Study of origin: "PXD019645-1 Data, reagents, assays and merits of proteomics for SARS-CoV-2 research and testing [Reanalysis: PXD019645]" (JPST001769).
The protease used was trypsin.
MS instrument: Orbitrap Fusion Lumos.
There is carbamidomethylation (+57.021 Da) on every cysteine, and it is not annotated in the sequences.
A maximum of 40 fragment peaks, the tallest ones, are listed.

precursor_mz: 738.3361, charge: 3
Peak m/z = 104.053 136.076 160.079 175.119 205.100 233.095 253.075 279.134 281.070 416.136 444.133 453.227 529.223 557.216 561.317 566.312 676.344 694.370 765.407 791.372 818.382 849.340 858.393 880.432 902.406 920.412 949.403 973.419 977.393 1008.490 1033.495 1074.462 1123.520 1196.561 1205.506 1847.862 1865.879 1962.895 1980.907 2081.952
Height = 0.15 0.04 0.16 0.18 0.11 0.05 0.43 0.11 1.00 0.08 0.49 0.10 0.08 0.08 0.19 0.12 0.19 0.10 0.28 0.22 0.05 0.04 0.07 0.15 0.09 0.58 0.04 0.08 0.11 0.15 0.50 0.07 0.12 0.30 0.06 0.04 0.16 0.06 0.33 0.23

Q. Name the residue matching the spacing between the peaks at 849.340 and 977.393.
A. The residue mass of glutamine (Q) is 128.059, which matches the gap of 128.053.

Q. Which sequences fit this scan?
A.
  MTDTERDQIDQDAQIFMR, 99%

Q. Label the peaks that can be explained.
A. 104.053 (M immonium) | 175.119 (y_1) | 205.100 (a_2) | 233.095 (b_2) | 453.227 (y_3) | 566.312 (y_4) | 694.370 (y_5) | 765.407 (y_6) | 849.340 (b_7) | 880.432 (y_7) | 949.403 (a_8) | 977.393 (b_8) | 1008.490 (y_8) | 1123.520 (y_9) | 1205.506 (b_10) | 1847.862 (y_15-H2O) | 1865.879 (y_15) | 1962.895 (y_16-H2O) | 1980.907 (y_16) | 2081.952 (y_17)

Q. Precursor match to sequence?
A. Calc. m/z 738.3369, error -1.1 ppm.

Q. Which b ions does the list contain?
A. b2, b7, b8 and b10.